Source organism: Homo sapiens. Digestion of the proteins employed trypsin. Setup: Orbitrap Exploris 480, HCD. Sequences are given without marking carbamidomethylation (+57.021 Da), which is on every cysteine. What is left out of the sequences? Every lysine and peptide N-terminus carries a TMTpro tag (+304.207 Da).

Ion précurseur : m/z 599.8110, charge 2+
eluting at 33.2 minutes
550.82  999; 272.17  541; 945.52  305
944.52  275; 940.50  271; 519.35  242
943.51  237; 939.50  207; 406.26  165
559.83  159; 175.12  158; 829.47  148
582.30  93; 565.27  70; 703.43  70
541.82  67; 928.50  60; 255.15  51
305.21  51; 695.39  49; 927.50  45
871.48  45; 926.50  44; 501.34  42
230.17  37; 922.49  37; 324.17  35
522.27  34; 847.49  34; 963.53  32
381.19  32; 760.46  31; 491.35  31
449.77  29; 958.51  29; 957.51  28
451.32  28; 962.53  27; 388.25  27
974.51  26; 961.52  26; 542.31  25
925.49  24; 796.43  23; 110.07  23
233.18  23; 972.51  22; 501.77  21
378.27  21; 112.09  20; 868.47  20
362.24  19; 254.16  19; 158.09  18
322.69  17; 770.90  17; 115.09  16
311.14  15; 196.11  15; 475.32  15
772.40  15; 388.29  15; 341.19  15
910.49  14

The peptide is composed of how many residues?
8 residues.

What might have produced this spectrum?
TLPSGS[Phospho]PR, 99%

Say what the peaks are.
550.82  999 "p-H3PO4 2+"; 272.17  541 "y2"; 945.52  305 "?"
944.52  275 "?"; 940.50  271 "?"; 519.35  242 "b2"
943.51  237 "?"; 939.50  207 "?"; 406.26  165 "b1"
559.83  159 "?"; 175.12  158 "y1"; 829.47  148 "b6-H3PO4"
582.30  93 "y6-H3PO4"; 565.27  70 "?"; 703.43  70 "b4"
541.82  67 "?"; 928.50  60 "?"; 255.15  51 "y2-NH3"
305.21  51 "intact tag"; 695.39  49 "y7-H3PO4"; 927.50  45 "?"
871.48  45 "?"; 926.50  44 "?"; 501.34  42 "b2-H2O"
230.17  37 "?"; 922.49  37 "?"; 324.17  35 "?"
522.27  34 "?"; 847.49  34 "?"; 963.53  32 "?"
381.19  32 "?"; 760.46  31 "b5"; 491.35  31 "a2"
449.77  29 "?"; 958.51  29 "?"; 957.51  28 "?"
451.32  28 "?"; 962.53  27 "?"; 388.25  27 "?"
974.51  26 "?"; 961.52  26 "?"; 542.31  25 "?"
925.49  24 "?"; 796.43  23 "?"; 110.07  23 "?"
233.18  23 "?"; 972.51  22 "?"; 501.77  21 "?"
378.27  21 "a1"; 112.09  20 "immonium R-NH3"; 868.47  20 "?"
362.24  19 "?"; 254.16  19 "y2-H2O"; 158.09  18 "y1-NH3"
322.69  17 "?"; 770.90  17 "?"; 115.09  16 "?"
311.14  15 "?"; 196.11  15 "?"; 475.32  15 "?"
772.40  15 "?"; 388.29  15 "?"; 341.19  15 "y3-H3PO4"
910.49  14 "?"

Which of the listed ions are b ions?
b1, b2, b4 and b5.

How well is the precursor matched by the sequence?
Against the calculated m/z of 599.8112, the error is -0.4 ppm.

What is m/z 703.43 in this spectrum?
Peak at m/z 703.43, assigned b4: the first 4 residues (TLPS), charge 1+.